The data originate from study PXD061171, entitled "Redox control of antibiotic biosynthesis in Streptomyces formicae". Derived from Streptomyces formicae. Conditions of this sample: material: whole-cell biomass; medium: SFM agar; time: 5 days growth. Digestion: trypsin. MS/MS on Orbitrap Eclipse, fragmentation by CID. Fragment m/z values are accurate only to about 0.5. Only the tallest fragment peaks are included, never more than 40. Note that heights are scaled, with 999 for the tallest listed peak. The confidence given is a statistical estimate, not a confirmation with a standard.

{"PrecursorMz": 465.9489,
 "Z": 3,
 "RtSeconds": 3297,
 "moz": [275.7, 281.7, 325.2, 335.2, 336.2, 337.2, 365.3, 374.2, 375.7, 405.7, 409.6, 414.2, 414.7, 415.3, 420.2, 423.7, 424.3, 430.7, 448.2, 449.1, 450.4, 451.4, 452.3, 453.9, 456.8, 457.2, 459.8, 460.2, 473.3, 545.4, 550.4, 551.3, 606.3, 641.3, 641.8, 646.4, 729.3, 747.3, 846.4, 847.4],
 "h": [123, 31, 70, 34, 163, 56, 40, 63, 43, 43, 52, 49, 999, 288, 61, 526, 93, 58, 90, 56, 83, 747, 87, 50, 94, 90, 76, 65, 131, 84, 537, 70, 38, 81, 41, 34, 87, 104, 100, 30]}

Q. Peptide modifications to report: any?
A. Yes, namely a TMTpro tag on the N-terminus and a TMTpro tag on K7.

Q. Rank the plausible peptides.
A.
1. (+304.21)-DPETVVK(+304.21) - very high

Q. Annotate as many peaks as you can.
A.
mz,ion
414.7,b5-H2O(2+)
451.4,y1
550.4,y2
423.7,b5(2+)
473.3,b6(2+)
275.7,y2(2+)
747.3,b4
846.4,b5
452.3,y1+i
729.3,b4-H2O
325.2,y3(2+)
551.3,y2+i
374.2,b4(2+)
420.2,b1
375.7,y4(2+)
365.3,b4-H2O(2+)
646.4,b3
847.4,b5+i